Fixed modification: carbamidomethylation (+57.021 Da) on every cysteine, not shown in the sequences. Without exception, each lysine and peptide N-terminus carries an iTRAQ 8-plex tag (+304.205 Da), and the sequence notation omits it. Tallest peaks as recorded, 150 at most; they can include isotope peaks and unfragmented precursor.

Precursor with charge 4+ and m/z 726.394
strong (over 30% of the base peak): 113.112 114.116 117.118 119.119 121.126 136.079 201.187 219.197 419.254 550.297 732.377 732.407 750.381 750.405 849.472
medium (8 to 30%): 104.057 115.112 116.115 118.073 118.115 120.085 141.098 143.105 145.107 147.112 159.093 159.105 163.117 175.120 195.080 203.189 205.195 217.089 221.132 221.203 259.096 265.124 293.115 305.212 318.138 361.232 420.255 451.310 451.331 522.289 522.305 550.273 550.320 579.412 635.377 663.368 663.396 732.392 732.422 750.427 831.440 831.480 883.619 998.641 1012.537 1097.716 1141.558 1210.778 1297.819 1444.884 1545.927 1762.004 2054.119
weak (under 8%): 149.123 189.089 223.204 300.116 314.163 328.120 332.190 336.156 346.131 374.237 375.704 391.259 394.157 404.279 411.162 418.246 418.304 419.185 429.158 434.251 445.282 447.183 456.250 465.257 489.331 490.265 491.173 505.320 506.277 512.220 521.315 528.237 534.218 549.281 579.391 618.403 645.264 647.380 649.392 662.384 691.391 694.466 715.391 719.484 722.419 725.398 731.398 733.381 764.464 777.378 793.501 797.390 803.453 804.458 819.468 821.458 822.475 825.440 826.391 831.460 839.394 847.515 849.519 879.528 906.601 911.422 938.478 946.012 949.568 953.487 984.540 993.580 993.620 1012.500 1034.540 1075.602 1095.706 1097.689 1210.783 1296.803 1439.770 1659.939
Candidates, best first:
  NMISVYETDTFSLVDKK	firm, 99%
Mods: only the fixed ones
Calculated mass: 2901.5926 Da
Explained intensity: 41%
Bonds covered: 15 of 16
Observed mass: 2901.547 Da
Matched peaks: y(1) +K (451.310) | y(2) +K (883.619) | y(3) +D (998.641) | y(4) +V (1097.716) | y(5) +L (1210.778) | y(5)^3+ (404.279) | y(6) +S (1297.819) | y(7) +F (1444.884) | y(8) +T (1545.927) | y(10) +TD (1762.004) | y(11)^2+ +E (946.012) | y(12) +Y (2054.119) | b(1) +N (419.254) | b(2) +M (550.297) | b(3) +I (663.368) | b(4) +S (750.405) | b(5) +V (849.472) | b(6) +Y (1012.537) | b(7) +E (1141.558) | y(8)-H2O^2+ (764.464) | y(9)-NH3^2+ (822.475) | b(4)-H2O (732.407) | b(5)-H2O (831.480) | a(1) (391.259) | a(2) (522.305) | a(3) (635.377) | a(6) (984.540) | internal YET (394.157) | tag ion (305.212) | tag reporter (113.112) | tag reporter (114.116) | tag reporter (115.112) | tag reporter (116.115) | tag reporter (117.118) | tag reporter (118.115) | tag reporter (119.119) | b(1) isotope (420.255)

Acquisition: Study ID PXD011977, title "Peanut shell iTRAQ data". Taxon: Arachis hypogaea. Digest: trypsin. Run on TripleTOF 5600.